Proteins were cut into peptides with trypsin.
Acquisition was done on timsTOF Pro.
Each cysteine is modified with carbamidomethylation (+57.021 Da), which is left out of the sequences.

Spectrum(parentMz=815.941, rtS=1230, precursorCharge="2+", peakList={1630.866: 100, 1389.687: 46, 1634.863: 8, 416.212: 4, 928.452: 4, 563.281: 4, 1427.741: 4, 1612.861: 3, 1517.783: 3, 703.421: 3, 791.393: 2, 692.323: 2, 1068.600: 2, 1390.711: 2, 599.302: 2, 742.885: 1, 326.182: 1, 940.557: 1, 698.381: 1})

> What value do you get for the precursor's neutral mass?
1629.867 Da, the result of (m/z minus 1.00728) times 2.

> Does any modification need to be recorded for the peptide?
No.

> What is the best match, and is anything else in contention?
  IKPQVHHVEFPDGK (secure, 99%)

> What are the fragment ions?
ion	m/z
y4	416.212
y5	563.281
PQVHH internal	599.302
y6	692.323
b6	703.421
b13(2+)	742.885
y7	791.393
y8	928.452
b9	1068.600
y12	1389.687
b12	1427.741
y13	1517.783
parent	1630.866

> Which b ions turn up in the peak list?
b6, b9, b12 and b13.

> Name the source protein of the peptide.
Adenosylhomocysteinase (ahcY, Q9ABH0), residues 352 to 365.